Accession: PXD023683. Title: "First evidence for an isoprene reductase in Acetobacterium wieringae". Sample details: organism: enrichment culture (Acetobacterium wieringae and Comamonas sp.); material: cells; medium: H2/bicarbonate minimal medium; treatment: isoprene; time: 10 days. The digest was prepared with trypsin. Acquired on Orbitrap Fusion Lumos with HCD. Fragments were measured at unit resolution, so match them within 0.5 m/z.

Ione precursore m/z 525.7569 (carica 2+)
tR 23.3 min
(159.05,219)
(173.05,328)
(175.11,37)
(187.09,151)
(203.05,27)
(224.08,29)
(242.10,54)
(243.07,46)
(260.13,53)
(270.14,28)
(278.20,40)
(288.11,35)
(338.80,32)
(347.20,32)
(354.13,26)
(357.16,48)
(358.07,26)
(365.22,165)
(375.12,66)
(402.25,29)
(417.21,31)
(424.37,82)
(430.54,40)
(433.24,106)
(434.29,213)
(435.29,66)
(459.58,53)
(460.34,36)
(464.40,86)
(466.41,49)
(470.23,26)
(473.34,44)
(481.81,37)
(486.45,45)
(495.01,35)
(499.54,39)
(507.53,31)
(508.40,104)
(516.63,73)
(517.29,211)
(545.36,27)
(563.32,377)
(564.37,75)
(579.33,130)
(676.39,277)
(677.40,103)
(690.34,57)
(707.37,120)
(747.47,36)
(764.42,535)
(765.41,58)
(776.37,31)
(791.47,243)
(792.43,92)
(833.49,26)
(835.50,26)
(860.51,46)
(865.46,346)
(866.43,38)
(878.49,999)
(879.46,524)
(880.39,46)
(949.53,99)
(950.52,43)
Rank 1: TASDLESTAR
Estimated probability: 99%
Molecular formula: C41H71N13O19; Monoisotopic mass: 1049.4989 Da; Error: +0.3 ppm; Bond coverage: 7 of 9; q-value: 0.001; Neutral mass: 1049.499 Da
Marked peaks: b2+ = 173.05, y1+ = 175.11, b3-H2O+ = 242.10, b3+ = 260.13, y6++ = 338.80, b4-H2O+ = 357.16, b4+ = 375.12, y4-NH3+ = 417.21, y4+ = 434.29, y4+ M+1 = 435.29, b5-H2O+ = 470.23, y5-H2O+ = 545.36, y5+ = 563.32, y5+ M+1 = 564.37, y6+ = 676.39, y6+ M+1 = 677.40, y7+ = 791.47, y7+ M+1 = 792.43, y8-H2O+ = 860.51, y8+ = 878.49, y8+ M+1 = 879.46, y9+ = 949.53, y9+ M+1 = 950.52